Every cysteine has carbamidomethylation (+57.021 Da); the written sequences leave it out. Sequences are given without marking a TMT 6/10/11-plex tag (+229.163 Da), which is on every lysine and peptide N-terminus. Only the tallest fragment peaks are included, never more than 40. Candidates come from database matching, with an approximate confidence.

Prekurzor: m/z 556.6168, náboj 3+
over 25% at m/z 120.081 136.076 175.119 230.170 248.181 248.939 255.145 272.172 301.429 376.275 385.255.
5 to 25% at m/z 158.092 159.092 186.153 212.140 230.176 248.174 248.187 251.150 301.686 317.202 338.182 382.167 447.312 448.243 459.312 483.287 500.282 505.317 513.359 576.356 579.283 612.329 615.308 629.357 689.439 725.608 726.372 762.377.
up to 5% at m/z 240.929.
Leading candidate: RNENYFDDIPR
How sure: 99%
Not ruled out: -
PTMs: only the fixed ones | Chemical formula: C70[13C]4H111N20[15N]O23 | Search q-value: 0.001 | Neutral mass: 1666.829 Da | Order not fixed by the main ion series: R1-E3, N4-Y5
Assigned peaks: 120.081 -> imm. F, 136.076 -> imm. Y, 158.092 -> y1-NH3, 175.119 -> y1, 230.170 -> tag ion, 255.145 -> y2-NH3, 272.172 -> y2, 385.255 -> y3, 483.287 -> b2-NH3, 500.282 -> y4, 612.329 -> b3-NH3, 615.308 -> y5, 629.357 -> b3, 726.372 -> b4-NH3, 762.377 -> y6

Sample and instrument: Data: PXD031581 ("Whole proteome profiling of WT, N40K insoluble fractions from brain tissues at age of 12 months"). Source organism: Mus musculus. Proteolytic enzyme: trypsin. Instrument: Q Exactive HF; fragmentation: HCD.